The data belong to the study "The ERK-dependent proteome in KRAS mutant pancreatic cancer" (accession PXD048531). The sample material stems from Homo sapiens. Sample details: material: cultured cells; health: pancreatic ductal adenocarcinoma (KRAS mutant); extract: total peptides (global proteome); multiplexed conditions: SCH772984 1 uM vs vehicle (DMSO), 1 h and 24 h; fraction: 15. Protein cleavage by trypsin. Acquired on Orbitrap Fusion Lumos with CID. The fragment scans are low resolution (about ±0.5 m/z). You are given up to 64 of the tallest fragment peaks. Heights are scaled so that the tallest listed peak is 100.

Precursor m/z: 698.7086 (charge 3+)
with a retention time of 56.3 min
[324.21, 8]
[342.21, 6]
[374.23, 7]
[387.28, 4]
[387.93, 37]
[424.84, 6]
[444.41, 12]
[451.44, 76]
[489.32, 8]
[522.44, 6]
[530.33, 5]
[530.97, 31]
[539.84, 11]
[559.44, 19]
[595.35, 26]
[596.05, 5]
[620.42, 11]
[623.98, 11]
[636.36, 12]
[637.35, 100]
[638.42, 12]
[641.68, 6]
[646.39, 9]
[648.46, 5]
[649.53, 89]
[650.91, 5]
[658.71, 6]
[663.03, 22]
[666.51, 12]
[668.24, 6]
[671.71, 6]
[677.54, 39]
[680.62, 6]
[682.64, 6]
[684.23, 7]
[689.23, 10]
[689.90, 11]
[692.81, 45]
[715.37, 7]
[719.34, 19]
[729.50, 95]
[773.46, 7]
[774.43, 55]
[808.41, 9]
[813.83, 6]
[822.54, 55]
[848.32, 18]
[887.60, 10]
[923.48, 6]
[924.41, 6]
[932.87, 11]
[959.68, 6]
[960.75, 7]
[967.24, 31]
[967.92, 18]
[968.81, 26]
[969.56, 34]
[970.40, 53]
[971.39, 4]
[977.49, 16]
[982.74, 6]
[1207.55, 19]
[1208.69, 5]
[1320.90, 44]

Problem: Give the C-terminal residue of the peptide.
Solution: That is lysine (K).

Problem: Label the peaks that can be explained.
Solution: 451.44 y(1); 637.35 y(2); 774.43 y(3); 387.93 y(3)++; 887.60 y(4); 444.41 y(4)++; 559.44 y(6)++; 623.98 y(7)++; 719.34 b(4); 848.32 b(5); 977.49 b(6); 539.84 b(7)++; 1207.55 b(8); 729.50 b(10)++; 822.54 b(11)++; 530.97 b(7)-H2O++; 595.35 b(8)-H2O++; 620.42 b(3) or y(2)-NH3; 692.81 parent-H2O+++; 638.42 y(2) iso1; 1208.69 b(8) iso1

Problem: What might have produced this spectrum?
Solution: (tmtpro)-SNNVEETEIHWK(tmtpro)
Confidence: firm
Other possibilities: none

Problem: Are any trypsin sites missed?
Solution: Zero missed sites.

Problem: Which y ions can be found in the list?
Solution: y1, y2, y3, y4, y6 and y7.